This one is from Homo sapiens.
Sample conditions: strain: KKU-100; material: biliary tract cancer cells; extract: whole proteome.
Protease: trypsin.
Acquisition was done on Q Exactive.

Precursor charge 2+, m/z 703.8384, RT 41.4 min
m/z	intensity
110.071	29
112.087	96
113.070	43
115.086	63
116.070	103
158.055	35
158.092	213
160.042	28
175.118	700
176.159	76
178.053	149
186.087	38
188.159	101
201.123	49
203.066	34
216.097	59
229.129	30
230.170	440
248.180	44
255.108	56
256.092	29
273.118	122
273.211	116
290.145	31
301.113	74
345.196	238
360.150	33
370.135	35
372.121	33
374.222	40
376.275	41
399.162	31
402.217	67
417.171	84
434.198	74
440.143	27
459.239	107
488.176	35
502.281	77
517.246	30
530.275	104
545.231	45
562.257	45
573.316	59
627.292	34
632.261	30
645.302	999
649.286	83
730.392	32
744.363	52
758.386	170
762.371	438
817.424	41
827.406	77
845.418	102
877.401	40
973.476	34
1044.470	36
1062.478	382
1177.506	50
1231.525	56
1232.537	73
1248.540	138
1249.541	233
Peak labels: y1 +R at 175.118, y2 +D at 290.145, y4 +GS at 434.198, y5 +Q at 562.257, y6 +S at 649.286, y7 +I at 762.371, y8 +D at 877.401, y11 +GGA at 1062.478, b1 +[+229.1629]-D at 345.196, b2 +G at 402.217, b3 +G at 459.239, b4 +A at 530.275, b5 +D at 645.302, b6 +I at 758.386, b7 +S at 845.418, b8 +Q at 973.476, y1-NH3 at 158.092, y2-NH3 at 273.118, y3-NH3 at 360.150, y4-NH3 at 417.171, y5-NH3 at 545.231, y6-NH3 at 632.261, y7-H2O at 744.363, y11-H2O at 1044.470, b5-H2O at 627.292, b7-H2O at 827.406, a2 at 374.222, a4 at 502.281, a6 at 730.392, a7 at 817.424, int(QG) at 186.087, int(IS) at 201.123, int(SD) at 203.066, int(SQ) at 216.097, int(GGAD) at 301.113, imm R-NH3 at 112.087, intact tag at 230.170
Possible identities:
1. [+229.1629]-DGGADISQGSDR - 99%
Modified residues: a TMT 6/10/11-plex tag on the N-terminus | Calculated mass: 1405.6636 Da | Precursor error: -1.0 ppm | Explained intensity: 75% | Bonds covered: 10 of 11 | From protein: Unhealthy ribosome biogenesis protein 2 homolog (URB2, Q14146) | Location: 1134-1145 | Organism: Homo sapiens